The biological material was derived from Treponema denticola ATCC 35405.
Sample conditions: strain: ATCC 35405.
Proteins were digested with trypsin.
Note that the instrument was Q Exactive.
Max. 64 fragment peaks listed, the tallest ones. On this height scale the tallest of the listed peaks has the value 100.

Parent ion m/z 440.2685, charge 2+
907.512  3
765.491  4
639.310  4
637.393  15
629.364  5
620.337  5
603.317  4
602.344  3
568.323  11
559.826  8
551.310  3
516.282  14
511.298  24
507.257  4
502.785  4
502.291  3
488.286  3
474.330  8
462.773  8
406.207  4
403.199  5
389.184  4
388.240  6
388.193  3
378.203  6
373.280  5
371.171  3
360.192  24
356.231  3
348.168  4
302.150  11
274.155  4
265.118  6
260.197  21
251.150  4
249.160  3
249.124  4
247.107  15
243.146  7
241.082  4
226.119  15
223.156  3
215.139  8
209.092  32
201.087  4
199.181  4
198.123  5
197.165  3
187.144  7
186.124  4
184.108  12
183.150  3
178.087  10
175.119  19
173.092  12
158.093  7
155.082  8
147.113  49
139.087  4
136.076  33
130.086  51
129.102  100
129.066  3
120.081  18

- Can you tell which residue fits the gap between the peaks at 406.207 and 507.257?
  Peak-to-peak difference 101.050; matches threonine (T), residue mass 101.048.

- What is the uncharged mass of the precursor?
  (m/z − 1.00728) × 2 = 878.522 Da.

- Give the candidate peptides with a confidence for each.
    NKYTLIK - 0.99

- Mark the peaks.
  147.113 y1
260.197 y2
373.280 y3
474.330 y4
637.393 y5
765.491 y6
243.146 b2
406.207 b3
507.257 b4
620.337 b5
129.102 y1-H2O
130.086 y1-NH3
226.119 b2-NH3
389.184 b3-NH3
603.317 b5-NH3
360.192 int YTL-H2O
378.203 int YTL
136.076 imm Y

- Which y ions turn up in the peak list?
  y1, y2, y3, y4, y5 and y6.

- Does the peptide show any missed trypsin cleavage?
  The count is 1, after K2.